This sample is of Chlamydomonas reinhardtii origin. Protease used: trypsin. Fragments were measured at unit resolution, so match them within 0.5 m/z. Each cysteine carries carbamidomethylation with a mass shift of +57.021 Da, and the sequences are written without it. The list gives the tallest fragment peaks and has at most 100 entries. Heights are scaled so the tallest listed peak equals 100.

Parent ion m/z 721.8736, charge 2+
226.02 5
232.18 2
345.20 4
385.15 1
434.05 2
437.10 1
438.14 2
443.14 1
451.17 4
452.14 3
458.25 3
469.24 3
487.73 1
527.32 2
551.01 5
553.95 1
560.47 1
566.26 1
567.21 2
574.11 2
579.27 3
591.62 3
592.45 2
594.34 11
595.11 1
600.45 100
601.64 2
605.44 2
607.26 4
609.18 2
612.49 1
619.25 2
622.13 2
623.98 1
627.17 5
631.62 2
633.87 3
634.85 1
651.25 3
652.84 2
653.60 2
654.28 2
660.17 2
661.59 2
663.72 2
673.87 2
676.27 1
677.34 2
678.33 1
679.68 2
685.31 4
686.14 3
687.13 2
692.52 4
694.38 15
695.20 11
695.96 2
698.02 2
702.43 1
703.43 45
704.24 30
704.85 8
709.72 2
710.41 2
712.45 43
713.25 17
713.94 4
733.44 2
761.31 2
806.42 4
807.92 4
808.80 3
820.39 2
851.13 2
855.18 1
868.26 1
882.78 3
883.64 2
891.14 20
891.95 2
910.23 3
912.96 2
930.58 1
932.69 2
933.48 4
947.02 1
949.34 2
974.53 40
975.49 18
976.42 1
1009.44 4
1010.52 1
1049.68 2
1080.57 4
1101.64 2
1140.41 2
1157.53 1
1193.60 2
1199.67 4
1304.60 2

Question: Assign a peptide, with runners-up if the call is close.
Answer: ENPQPANSFLLGR (prob. 0.99)

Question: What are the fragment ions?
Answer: b(2)-18 at 226.02 | y(3) at 345.20 | b(4)-18 at 451.17 | y(4) at 458.25 | b(4) at 469.24 | y(11)^2 at 600.45 | y(5) at 605.44 | b(6)-18 at 619.25 | y(6) at 692.52 | p-18^2 at 712.45 | y(7) at 806.42 | y(9) at 974.53 | y(9) M+1 at 975.49 | b(10)-18 at 1080.57 | b(11)-18 at 1193.60 | y(11) at 1199.67

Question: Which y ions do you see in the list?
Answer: y3, y4, y5, y6, y7, y9 and y11.

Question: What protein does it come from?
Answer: Uncharacterized protein (CHLRE_07g345850v5, A0A2K3DKX8), residues 33 to 45.

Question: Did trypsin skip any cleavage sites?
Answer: No, none.

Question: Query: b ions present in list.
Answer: b4.